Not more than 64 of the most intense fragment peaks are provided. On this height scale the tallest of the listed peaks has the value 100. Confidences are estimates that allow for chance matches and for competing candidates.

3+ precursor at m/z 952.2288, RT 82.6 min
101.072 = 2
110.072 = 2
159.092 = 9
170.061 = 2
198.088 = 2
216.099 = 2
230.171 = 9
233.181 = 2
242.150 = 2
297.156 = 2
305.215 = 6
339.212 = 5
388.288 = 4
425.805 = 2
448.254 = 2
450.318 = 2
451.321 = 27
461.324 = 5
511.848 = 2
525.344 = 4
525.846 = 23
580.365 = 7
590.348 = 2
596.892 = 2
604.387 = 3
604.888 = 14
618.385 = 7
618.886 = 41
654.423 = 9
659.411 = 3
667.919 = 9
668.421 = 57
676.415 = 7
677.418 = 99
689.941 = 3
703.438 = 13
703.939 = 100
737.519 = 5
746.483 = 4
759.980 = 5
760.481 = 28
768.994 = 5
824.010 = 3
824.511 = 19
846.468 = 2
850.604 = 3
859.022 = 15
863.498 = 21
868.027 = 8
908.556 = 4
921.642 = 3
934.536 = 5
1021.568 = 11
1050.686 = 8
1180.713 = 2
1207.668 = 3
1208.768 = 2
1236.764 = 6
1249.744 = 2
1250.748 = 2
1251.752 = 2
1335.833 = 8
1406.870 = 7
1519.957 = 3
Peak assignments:
| m/z | ion |
|---|---|
| 451.321 | y1 |
| 580.365 | y2 |
| 677.418 | y3 |
| 339.212 | y3 2+ |
| 863.498 | y4 |
| 934.536 | y5 |
| 1021.568 | y6 |
| 1207.668 | y8 |
| 737.519 | b1 |
| 850.604 | b2 |
| 425.805 | b2 2+ |
| 921.642 | b3 |
| 461.324 | b3 2+ |
| 1050.686 | b4 |
| 525.846 | b4 2+ |
| 1236.764 | b5 |
| 618.886 | b5 2+ |
| 1335.833 | b6 |
| 668.421 | b6 2+ |
| 1406.870 | b7 |
| 703.939 | b7 2+ |
| 1519.957 | b8 |
| 760.481 | b8 2+ |
| 824.511 | b9 2+ |
| 868.027 | b10 2+ |
| 659.411 | y3-H2O |
| 846.468 | y4-NH3 |
| 859.022 | b10-H2O 2+ |
| 908.556 | b11-H2O 2+ |
| 1208.768 | a5 |
| 198.088 | int. QS-H2O |
| 216.099 | int. QS |
| 242.150 | int. IQ |
| 101.072 | immonium Q |
| 159.092 | immonium W |
| 305.215 | tag ion |
Putative peptide: [TMTpro]-K[TMTpro]LAEWVAIQSVSAWPEK[TMTpro]
Probability: 99%
Monoisotopic mass: 2853.6574 Da | Error: +2.5 ppm | Share of listed intensity explained: 82% | Bonds covered: 16 of 16 | Residues whose order the peaks leave open: none

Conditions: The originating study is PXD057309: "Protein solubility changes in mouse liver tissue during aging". The material is from Mus musculus. The study examines how protein solubility changes in mouse liver with age, profiling soluble and insoluble (insolubilome) protein fractions. Liver tissue fractions from mice of different ages were TMT 18-plex labelled, pooled and fractionated, so each run holds all conditions. The sample: run type: fraction series; material: liver; fraction: 22. Protein digestion was performed with trypsin. The measurements used Orbitrap Exploris 480 as the mass spectrometer and HCD for fragmentation.